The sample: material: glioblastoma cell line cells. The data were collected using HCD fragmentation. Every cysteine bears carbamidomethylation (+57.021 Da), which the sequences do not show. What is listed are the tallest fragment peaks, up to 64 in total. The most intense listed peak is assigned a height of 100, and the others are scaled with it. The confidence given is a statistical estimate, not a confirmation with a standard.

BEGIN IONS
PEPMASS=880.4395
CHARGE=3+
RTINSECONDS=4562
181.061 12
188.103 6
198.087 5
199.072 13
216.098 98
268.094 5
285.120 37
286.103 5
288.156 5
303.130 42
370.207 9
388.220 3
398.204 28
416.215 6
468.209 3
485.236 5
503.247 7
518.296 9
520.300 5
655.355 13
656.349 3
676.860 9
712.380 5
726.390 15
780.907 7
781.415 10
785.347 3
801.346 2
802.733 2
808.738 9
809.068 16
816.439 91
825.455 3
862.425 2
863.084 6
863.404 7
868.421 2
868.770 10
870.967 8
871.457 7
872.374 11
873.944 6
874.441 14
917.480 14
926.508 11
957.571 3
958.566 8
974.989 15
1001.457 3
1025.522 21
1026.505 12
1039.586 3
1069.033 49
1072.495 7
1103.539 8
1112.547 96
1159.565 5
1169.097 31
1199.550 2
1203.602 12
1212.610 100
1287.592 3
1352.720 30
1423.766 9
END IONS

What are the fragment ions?
518.30 [y6], 655.36 [y7 +H], 726.39 [y8 +A], 825.46 [y9 +V], 926.51 [y10 +T], 1039.59 [y11 +I], 520.30 [y11^2], 1352.72 [y14 +PSE], 676.86 [y14^2], 1423.77 [y15 +A], 712.38 [y15^2], 780.91 [y16^2 +H], 917.48 [y19^2 +SSV], 974.99 [y20^2 +D], 1025.52 [y21^2 +T], 1069.03 [y22^2 +S], 1112.55 [y23^2 +S], 1169.10 [y24^2 +L], 1212.61 [y25^2 +S], 808.74 [y25^3], 216.10 [b2 +SQ], 303.13 [b3 +S], 416.22 [b4 +L], 503.25 [b5 +S], 1287.59 [b13], 1103.54 [y23-H2O^2], 1203.60 [y25-H2O^2], 198.09 [b2-H2O], 199.07 [b2-NH3], 285.12 [b3-H2O], 286.10 [b3-NH3], 398.20 [b4-H2O], 485.24 [b5-H2O], 188.10 [a2], 388.22 [a4], 874.44 [precursor-H2O^3], 288.16 [SLS internal], 781.42 [y16^2+i], 809.07 [y25^3+i]

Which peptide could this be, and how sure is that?
SQSLSSTDSSVHAPSEITVAHGSGLGK, firm